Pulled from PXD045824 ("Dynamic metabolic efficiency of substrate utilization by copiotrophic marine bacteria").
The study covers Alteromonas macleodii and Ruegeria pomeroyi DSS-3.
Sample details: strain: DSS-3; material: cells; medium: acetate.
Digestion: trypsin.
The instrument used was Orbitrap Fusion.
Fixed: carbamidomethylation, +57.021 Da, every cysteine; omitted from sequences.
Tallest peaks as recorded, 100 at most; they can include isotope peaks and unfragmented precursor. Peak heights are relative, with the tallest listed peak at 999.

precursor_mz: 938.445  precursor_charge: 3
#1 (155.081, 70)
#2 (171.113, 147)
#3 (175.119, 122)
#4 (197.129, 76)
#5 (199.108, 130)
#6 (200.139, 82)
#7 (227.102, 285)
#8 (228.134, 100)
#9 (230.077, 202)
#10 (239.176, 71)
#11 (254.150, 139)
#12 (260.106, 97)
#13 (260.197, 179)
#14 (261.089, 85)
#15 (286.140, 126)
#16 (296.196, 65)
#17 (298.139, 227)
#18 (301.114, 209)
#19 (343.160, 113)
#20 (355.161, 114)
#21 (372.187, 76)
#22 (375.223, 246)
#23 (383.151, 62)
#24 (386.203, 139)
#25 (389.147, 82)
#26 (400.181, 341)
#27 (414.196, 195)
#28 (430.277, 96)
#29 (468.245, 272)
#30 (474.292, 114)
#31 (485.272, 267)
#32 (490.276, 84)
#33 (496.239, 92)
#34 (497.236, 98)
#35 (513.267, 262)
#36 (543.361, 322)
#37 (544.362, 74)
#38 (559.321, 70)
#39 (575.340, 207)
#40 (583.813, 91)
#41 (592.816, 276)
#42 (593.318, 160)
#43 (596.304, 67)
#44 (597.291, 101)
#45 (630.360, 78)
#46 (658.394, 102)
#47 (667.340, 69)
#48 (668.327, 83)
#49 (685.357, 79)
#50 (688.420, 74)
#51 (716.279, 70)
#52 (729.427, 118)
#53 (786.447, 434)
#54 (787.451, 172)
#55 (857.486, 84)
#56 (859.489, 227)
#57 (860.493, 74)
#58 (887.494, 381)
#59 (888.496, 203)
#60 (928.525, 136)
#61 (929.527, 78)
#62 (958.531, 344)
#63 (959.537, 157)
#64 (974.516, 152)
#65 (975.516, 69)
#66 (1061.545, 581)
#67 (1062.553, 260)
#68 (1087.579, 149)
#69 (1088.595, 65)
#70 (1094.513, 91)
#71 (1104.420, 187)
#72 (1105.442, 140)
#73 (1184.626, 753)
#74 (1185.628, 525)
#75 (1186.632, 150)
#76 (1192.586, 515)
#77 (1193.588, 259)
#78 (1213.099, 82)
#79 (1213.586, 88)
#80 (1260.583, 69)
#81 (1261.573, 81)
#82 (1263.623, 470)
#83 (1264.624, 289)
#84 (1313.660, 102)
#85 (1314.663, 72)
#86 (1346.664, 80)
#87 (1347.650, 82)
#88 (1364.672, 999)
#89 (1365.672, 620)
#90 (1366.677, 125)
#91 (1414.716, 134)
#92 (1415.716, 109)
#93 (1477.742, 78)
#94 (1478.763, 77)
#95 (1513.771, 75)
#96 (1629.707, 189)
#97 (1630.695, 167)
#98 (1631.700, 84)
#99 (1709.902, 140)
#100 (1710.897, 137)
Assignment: AGMECDFVGHPVVTEPEATGADIAALR, probability 0.99
Mods: only the fixed ones
Intensity explained: 36%
From protein: Lipid-A-disaccharide synthase (lpxB, Q5LSU1)
Taxon: Ruegeria pomeroyi
Measured neutral mass: 2812.313 Da
Order not shown by the fragments: A1-M3, C5-H10, P11-V12, A24-L26
Fragment assignments: {"1184.63": "y(12)", "1185.63": "y(12)+i", "786.45": "y(8)", "887.49": "y(9)", "958.53": "y(10)", "543.36": "y(5)", "592.82": "y(12)²⁺", "298.14": "internal PEA", "888.50": "y(9)+i", "1629.71": "b(15)", "1104.42": "b(10)", "787.45": "y(8)+i", "593.32": "y(12)²⁺+i", "959.54": "y(10)+i", "1186.63": "y(12)+2i", "1087.58": "y(11)", "1709.90": "y(17)", "1710.90": "y(17)+i", "1414.72": "y(14)", "175.12": "y(1)", "729.43": "y(7)", "1415.72": "y(14)+i", "658.39": "y(6)", "1313.66": "y(13)", "260.11": "b(3)", "430.28": "y(4)", "583.81": "y(12)-H2O²⁺", "389.15": "b(4)", "1213.10": "y(23)²⁺", "1513.77": "y(15)", "544.36": "y(5)+i", "1314.66": "y(13)+i", "296.20": "internal PVV"}
Probable second peptide in the scan: VADNITAMSDGNLTVDLK (2+, m/z 938.97): b(2) 171.11, y(2) 260.20, b(3) 286.14, y(3) 375.22, b(4) 400.18, y(4) 474.29, b(5) 513.27, y(5) 575.34, y(6) 688.42, y(8) 859.49, y(9) 974.52, y(10) 1061.55, y(11) 1192.59, y(12) 1263.62, y(13) 1364.67